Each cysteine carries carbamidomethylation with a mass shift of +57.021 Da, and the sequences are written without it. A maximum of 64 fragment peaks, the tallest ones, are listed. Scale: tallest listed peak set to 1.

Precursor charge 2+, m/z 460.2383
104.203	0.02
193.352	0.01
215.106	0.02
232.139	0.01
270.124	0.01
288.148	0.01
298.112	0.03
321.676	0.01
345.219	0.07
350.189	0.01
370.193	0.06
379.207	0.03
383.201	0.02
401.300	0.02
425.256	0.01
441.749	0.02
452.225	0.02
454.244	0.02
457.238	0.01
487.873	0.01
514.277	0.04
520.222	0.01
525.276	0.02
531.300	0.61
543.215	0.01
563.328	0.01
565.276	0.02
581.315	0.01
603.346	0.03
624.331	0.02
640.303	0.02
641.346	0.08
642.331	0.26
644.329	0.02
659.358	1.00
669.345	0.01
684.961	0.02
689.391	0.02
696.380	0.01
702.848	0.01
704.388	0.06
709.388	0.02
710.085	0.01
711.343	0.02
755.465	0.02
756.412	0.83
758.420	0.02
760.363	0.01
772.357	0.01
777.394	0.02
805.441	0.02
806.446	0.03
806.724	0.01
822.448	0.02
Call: YPQWLGR (prob. 0.99)
Formula: C44H62N12O10 | Precursor error: -9.9 ppm | Matched intensity: 78% | Protein's organism: Periconia digitata | Observed mass: 918.462 Da
Matched peaks: 232.139 is y2 +GR, 345.219 is y3 +L, 531.300 is y4 +W, 659.358 is y5 +Q, 756.412 is y6 +P, 514.277 is y4-NH3, 642.331 is y5-NH3, 370.193 is y6-NH3++, 525.276 is PQWL internal

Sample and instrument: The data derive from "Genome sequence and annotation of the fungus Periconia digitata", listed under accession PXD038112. The sample comes from Periconia digitata. Conditions of this sample: strain: Y3 (CNCM I-4278); material: mycelium. The proteins were cleaved with trypsin. Source instrument: timsTOF Pro.